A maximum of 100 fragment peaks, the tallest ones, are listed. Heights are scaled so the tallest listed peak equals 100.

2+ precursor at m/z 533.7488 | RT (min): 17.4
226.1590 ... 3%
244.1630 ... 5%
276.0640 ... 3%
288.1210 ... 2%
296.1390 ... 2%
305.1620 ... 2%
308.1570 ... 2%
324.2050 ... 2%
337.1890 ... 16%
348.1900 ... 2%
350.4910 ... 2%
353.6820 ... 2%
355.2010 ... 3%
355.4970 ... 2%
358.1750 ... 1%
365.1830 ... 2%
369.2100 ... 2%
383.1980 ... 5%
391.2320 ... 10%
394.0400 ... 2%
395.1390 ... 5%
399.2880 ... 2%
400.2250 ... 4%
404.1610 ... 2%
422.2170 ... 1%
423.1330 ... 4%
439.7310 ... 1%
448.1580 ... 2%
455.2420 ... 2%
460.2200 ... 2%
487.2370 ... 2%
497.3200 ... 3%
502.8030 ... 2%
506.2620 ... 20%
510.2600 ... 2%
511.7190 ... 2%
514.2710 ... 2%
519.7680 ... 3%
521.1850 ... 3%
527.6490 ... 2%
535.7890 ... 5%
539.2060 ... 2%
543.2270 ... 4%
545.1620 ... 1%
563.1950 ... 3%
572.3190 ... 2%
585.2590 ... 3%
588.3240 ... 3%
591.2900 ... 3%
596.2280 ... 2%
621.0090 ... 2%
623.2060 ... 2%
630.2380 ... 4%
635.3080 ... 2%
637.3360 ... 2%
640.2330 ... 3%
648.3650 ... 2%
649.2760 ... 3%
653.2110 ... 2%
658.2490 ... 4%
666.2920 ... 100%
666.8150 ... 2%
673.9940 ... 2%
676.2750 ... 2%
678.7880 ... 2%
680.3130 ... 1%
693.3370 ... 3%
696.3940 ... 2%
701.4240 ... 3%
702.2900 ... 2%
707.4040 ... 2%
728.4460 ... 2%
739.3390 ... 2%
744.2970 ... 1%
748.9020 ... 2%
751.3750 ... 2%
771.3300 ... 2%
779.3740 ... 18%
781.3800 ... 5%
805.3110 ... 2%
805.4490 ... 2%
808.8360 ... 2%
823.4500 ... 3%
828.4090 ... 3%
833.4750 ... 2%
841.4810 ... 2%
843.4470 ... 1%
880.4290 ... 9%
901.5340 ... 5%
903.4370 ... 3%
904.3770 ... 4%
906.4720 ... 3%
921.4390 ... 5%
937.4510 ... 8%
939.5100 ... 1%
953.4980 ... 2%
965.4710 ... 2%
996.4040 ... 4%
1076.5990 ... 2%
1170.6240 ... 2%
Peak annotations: {"244.1630": "y2", "391.2320": "y3", "506.2620": "y4", "666.2920": "y5", "779.3740": "y6", "880.4290": "y7", "937.4510": "y8", "288.1210": "b3", "649.2760": "y5-NH3", "460.2200": "y8-H2O++", "383.1980": "b4-H2O", "543.2270": "b5-H2O", "658.2490": "b6-H2O", "805.3110": "b7-H2O", "276.0640": "internal C[+57.0215]D", "423.1330": "internal C[+57.0215]DF"}
Best hit: EGTLC[+57.0215]DFPK
Estimated confidence: confident, 99%
Other contenders: none
PTMs: carbamidomethylation on C5
Formula: C46H71N11O16S
Monoisotopic mass: 1065.4801 Da
Precursor error: +2.8 ppm
Backbone bonds with an ion: 7 of 8
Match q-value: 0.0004
From protein: Complement factor H-related protein 5 (CFHR5, Q9BXR6)
Residues: 19-27
Cleavage: one end was not made by the enzyme

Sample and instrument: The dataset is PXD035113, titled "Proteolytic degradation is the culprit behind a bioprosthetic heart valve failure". Taxonomy: Homo sapiens. For digestion, trypsin was used. The peptides were measured on maXis.